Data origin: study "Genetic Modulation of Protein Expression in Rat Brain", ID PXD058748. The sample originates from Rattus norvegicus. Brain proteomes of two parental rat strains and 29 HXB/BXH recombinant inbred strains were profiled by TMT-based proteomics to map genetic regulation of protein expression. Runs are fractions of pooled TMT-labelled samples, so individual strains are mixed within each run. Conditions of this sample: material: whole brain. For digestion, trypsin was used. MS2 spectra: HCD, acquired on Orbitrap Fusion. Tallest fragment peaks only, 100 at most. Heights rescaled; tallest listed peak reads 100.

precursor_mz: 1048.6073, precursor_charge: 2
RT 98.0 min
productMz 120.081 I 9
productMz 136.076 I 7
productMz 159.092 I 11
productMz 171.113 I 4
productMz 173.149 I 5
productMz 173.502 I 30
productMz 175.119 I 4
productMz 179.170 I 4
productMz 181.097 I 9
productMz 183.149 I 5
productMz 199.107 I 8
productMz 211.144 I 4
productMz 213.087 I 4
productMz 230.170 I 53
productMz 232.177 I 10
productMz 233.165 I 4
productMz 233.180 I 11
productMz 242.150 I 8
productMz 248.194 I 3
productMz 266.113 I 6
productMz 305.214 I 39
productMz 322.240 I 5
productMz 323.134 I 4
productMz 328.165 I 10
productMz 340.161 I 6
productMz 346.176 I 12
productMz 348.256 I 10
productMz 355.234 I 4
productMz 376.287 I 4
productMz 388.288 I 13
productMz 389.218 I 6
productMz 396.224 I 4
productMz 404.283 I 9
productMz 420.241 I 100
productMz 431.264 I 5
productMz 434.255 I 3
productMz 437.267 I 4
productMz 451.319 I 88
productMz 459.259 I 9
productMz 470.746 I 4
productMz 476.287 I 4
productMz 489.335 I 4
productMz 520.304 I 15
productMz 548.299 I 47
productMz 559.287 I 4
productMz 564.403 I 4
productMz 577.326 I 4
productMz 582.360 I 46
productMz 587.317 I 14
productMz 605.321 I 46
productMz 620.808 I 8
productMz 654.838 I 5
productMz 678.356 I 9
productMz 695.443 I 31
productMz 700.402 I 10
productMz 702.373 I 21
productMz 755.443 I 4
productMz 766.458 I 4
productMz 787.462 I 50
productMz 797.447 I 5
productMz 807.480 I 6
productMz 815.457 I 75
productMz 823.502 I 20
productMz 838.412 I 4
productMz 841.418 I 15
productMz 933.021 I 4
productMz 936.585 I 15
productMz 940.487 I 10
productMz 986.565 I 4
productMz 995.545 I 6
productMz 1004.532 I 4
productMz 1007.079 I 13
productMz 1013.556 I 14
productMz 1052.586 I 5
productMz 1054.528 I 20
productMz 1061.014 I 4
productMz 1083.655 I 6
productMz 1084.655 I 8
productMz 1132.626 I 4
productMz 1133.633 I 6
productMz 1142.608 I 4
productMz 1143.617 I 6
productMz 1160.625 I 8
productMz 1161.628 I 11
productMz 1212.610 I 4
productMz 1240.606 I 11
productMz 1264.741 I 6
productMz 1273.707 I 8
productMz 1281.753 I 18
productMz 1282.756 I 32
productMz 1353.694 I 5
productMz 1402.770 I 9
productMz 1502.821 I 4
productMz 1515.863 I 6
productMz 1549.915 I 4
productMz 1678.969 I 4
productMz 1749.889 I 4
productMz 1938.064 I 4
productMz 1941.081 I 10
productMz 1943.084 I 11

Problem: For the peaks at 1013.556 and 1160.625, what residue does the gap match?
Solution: The peaks are 147.069 apart, matching phenylalanine (F) with residue mass 147.068.

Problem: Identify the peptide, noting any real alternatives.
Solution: (+304.21)-DQGPLPTFLQLMK(+304.21) (confident)

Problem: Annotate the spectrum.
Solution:
120.081 → F immonium
171.113 → internal-PT-CO
181.097 → internal-PT-H2O
183.149 → internal-PL-CO
199.107 → internal-PT
211.144 → internal-PL
242.150 → internal-LQ
305.214 → whole tag
328.165 → internal-PTF-H2O
346.176 → internal-PTF
355.234 → internal-LQL
389.218 → internal-FLQ
396.224 → internal-QGPL
420.241 → b1
451.319 → y1
459.259 → internal-LPTF
520.304 → a2
548.299 → b2
577.326 → a3
582.360 → y2
587.317 → internal-PTFLQ
605.321 → b3
695.443 → y3
700.402 → internal-PTFLQL
702.373 → b4
787.462 → a5
797.447 → b5-H2O
815.457 → b5
823.502 → y4
936.585 → y5
995.545 → b7-H2O
1013.556 → b7
1083.655 → y6
1132.626 → a8
1142.608 → b8-H2O
1143.617 → b8-H2O M+1
1160.625 → b8
1161.628 → b8 M+1
1273.707 → b9
1281.753 → y8

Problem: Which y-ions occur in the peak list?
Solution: y1, y2, y3, y4, y5, y6 and y8.